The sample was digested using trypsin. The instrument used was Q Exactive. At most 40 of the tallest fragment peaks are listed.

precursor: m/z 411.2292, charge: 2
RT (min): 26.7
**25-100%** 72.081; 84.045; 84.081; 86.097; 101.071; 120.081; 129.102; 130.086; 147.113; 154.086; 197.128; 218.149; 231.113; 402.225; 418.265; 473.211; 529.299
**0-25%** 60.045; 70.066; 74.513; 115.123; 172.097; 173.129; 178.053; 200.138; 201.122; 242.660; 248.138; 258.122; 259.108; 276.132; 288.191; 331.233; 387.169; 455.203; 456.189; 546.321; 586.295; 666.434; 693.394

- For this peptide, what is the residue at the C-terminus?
  Lysine, K.

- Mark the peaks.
  immonium S = 60.045, immonium Q-NH3 = 84.045, immonium K-NH3 = 84.081, immonium L/I = 86.097, a1 = 101.071, immonium F = 120.081, y1-H2O = 129.102, y1-NH3 = 130.086, y1 = 147.113, y2-H2O = 200.138, y2-NH3 = 201.122, y2 = 218.149, a2 = 248.138, b2-H2O = 258.122, b2-NH3 = 259.108, b2 = 276.132, y3 = 331.233, b3-NH3 = 387.169, precursor-H2O^2+ = 402.225, y4 = 418.265, b4-H2O = 473.211, y5-NH3 = 529.299, y5 = 546.321, b5-H2O = 586.295, y6 = 693.394

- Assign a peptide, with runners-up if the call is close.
  QFQSIAK
Est. probability: 99%